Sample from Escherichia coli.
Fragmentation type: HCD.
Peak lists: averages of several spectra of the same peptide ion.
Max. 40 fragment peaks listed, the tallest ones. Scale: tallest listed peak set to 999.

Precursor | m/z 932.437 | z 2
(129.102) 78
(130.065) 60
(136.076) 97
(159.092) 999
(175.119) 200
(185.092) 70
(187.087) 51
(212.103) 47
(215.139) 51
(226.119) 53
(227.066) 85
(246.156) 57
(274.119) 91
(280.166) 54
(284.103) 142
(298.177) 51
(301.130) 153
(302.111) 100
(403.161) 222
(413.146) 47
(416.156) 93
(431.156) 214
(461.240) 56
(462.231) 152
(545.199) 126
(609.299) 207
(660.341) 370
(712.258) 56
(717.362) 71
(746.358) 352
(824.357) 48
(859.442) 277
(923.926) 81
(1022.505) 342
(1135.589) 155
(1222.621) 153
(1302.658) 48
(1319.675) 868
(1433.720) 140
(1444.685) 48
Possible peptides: {"[Acetyl]-SDWNPSLYLHFSAER": "almost certain, 99%"}
PTMs: acetylation on the N-terminus
Backbone bonds with an ion: 10 of 14
Protein match: Trans-aconitate 2-methyltransferase (tam, P76145)
Fragment ions: 175.119: y1, 462.231: y4, 609.299: y5, 746.358: y6, 859.442: y7, 1022.505: y8, 1135.589: y9, 1222.621: y10, 1319.675: y11, 660.341: y11^2, 1433.720: y12, 717.362: y12^2, 431.156: b3, 545.199: b4, 1302.658: y11-NH3, 227.066: b2-H2O, 413.146: b3-H2O, 712.258: b6-NH3, 824.357: b7-H2O, 403.161: a3, 923.926: prec-NH3^2, 185.092: internal-PS, 212.103: internal-NP, 274.119: internal-DW-CO, 280.166: internal-PSL-H2O, 298.177: internal-PSL, 301.130: internal-WN, 302.111: internal-DW, 416.156: internal-DWN, 461.240: internal-PSLY, 136.076: Imm-Y, 159.092: Imm-W